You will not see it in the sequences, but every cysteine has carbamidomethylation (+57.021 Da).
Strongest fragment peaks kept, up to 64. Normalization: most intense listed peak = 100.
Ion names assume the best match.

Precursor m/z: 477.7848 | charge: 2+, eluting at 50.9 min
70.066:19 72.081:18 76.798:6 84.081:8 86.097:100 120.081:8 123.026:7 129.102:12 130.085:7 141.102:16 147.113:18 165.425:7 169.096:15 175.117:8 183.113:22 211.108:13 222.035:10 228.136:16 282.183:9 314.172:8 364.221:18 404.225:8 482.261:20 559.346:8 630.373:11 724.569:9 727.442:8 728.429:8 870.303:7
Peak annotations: y1+ at 147.113, y5+ at 559.346, y6+ at 630.373, y7+ at 727.442, y7++ at 364.221, b2+ at 228.136, y1-H2O+ at 129.102, y1-NH3+ at 130.085, b2-NH3+ at 211.108, internal PA-CO at 141.102, internal PA at 169.096, internal PAL at 282.183, internal ALE at 314.172, internal PALEA at 482.261, immonium P at 70.066, immonium V at 72.081, immonium K-NH3 at 84.081, immonium L/I at 86.097
Peptide: INPALEAVK
Confidence in the match: 99%
Alternative assignments: n/a
Molecular formula: C43H75N11O13
Matched intensity: 76%
Cleavages seen: 4 of 8
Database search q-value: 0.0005
Source protein: Pyrrolidone-carboxylate peptidase (pcp, Q04L55)
Stretches of unproven order: I1-N2, L5-V8

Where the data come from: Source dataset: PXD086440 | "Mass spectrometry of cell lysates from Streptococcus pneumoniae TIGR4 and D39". Species in the dataset: Streptococcus pneumoniae TIGR4 and Streptococcus pneumoniae D39. Conditions of this sample: strain: TIGR4; genotype: wild type; material: cell lysate; extract: size-exclusion fractions 4-5, >10 kDa, SDS-PAGE band. The digest was prepared with trypsin. For these measurements the instrument was Q Exactive HF.